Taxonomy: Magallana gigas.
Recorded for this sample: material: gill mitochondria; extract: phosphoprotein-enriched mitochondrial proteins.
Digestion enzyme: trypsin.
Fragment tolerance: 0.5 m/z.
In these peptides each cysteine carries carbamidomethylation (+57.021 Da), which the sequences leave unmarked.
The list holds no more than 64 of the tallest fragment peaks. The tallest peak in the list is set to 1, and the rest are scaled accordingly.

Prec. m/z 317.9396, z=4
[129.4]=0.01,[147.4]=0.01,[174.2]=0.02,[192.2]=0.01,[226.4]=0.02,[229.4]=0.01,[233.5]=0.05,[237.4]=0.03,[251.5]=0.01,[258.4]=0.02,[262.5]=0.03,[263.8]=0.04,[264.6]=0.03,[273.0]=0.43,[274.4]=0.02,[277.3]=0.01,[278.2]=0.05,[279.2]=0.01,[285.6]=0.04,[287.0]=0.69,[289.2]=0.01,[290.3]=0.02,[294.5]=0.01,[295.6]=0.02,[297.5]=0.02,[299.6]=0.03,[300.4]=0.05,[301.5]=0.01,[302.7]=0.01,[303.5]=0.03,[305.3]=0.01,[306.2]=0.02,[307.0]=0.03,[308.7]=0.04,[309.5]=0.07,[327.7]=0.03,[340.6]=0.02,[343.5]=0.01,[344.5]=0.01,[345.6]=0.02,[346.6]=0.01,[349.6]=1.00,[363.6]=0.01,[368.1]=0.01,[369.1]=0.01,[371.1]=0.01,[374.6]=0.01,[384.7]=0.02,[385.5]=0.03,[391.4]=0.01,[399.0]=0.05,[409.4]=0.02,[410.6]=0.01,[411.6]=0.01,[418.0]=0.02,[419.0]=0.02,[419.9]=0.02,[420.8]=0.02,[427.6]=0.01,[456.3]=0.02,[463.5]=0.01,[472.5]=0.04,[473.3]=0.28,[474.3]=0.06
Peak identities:
y(4) 472.5
y(6)^2 349.6
b(4) 473.3
b(5)^2 287.0
b(4)+i 474.3
Best match: KSQEVPKPISR, probability 50%
Measured neutral mass: 1267.729 Da